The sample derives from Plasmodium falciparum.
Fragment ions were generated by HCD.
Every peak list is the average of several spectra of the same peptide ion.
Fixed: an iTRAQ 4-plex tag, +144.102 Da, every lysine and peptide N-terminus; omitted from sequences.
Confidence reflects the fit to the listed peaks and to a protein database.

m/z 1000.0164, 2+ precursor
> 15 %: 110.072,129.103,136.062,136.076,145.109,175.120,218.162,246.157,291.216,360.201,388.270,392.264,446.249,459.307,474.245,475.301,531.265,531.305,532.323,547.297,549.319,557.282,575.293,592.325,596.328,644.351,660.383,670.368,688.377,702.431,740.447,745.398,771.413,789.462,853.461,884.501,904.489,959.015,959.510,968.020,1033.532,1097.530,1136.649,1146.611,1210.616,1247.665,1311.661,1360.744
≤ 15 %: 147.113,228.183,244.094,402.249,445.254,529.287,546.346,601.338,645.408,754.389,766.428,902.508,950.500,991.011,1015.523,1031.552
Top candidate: TNNTLTIEDSGIGM[+15.9949]TK
Conf.: almost certain, 99%
Formula: C77[13C]6H143N21[15N]2O31S
Theoretical neutral mass: 1998.0183 Da
Residues the ladder does not order: G11-M14
Fragment matches:
291.22 → y(1)
557.28 → b(4)-H2O
575.29 → b(4)
532.32 → y(4)-CH4SO
771.41 → b(6)-H2O
688.38 → b(5)
474.25 → b(3)
789.46 → y(7)-CH4SO
968.02 → precursor-CH4SO^2
1033.53 → y(9)-CH4SO
392.26 → y(2)
1247.67 → y(11)-CH4SO
853.46 → y(7)
145.11 → cleaved tag
1146.61 → y(10)-CH4SO
246.16 → b(1)
670.37 → b(5)-H2O
904.49 → y(8)-CH4SO
884.50 → b(7)-H2O
218.16 → a(1)
702.43 → y(6)-CH4SO
547.30 → a(4)
1097.53 → y(9)
475.30 → y(3)-CH4SO
360.20 → b(2)
1311.66 → y(11)
1360.74 → y(12)-CH4SO
446.25 → a(3)
1210.62 → y(10)
660.38 → a(5)
645.41 → y(5)-CH4SO
1031.55 → b(8)
754.39 → y(13)-H2O^2
902.51 → b(7)
766.43 → y(6)
991.01 → precursor-H2O^2